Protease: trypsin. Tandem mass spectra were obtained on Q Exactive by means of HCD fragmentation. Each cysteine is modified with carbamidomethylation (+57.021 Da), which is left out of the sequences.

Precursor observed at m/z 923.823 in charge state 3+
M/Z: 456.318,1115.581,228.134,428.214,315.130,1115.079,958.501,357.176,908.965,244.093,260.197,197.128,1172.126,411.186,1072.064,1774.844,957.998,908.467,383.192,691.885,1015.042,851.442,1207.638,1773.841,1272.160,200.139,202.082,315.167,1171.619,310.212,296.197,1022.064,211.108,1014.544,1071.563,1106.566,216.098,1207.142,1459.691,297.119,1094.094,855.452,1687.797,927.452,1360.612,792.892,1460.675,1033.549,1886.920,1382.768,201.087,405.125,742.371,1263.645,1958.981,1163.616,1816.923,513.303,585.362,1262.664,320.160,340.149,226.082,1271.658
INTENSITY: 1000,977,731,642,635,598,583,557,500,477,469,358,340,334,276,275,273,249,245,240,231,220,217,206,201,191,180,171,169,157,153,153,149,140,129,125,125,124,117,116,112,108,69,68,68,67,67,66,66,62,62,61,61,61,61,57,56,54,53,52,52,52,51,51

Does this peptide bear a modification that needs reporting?
The answer is no.

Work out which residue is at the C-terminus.
That is lysine (K).

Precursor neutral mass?
2768.447 Da, where the mass equals 3 times (m/z − 1.00728).

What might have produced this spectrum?
INEAISNIVNGFDGVREENLEPVLK - very high, 99%

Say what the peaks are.
  197.128 PV internal
  200.139 a_2
  201.087 EA internal
  202.082 SN internal
  211.108 b_2-NH3
  216.098 NE-CO internal
  226.082 NE-H2O internal
  228.134 b_2
  244.093 NE internal
  260.197 y_2
  297.119 NEA-H2O internal
  310.212 PVL internal
  315.130 NEA internal
  315.167 ISN internal
  340.149 b_3-NH3
  357.176 b_3
  411.186 b_4-NH3
  428.214 b_4
  456.318 y_4
  585.362 y_5
  691.885 y_12^2
  742.371 b_7
  851.442 y_15^2
  855.452 b_8
  908.467 y_16^2
  908.965 y_16^2+i
  957.998 y_17^2
  958.501 y_17^2+i
  1014.544 y_18^2
  1015.042 y_18^2+i
  1071.563 y_19^2
  1072.064 y_19^2+i
  1106.566 y_20-NH3^2
  1115.079 y_20^2
  1115.581 y_20^2+i
  1171.619 y_21^2
  1172.126 y_21^2+i
  1207.142 y_22^2
  1207.638 y_22^2+i
  1262.664 y_23-H2O^2
  1271.658 y_23^2
  1382.768 y_12

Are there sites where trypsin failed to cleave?
The count is 1, after R16.

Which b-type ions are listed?
b2, b3, b4, b7 and b8.

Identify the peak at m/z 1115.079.
The peak at m/z 1115.079 comes from y_20^2, that is, the last 20 residues (SNIVNGFDGVREENLEPVLK), charge 2+.